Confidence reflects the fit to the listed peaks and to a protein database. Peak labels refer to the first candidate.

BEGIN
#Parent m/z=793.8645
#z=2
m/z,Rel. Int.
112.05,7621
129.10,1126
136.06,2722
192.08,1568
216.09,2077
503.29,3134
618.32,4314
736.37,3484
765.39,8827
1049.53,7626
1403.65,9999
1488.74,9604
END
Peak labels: 765.39 [y6]; 1049.53 [y9]; 618.32 [y5]; 503.29 [y4]
Top candidate: IS[Phospho]QEGNLFDINTR
Confidence in the match: 90%
PTMs: phosphorylation on S2
Matched intensity: 38%
Source protein: SH3 domain-containing protein (A0A913WQF3)
Protein positions: 493-505
Stretches of unproven order: I1-E4, G5-L7, I10-R13

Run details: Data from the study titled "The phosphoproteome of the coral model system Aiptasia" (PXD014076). The sample under study is from Exaiptasia diaphana. The sample: material: whole anemones; extract: TiO2 phosphopeptide enrichment after high pH fractionation. Digested with trypsin. Fragment m/z values are singly charged equivalents where a charge could be assigned, and as recorded otherwise.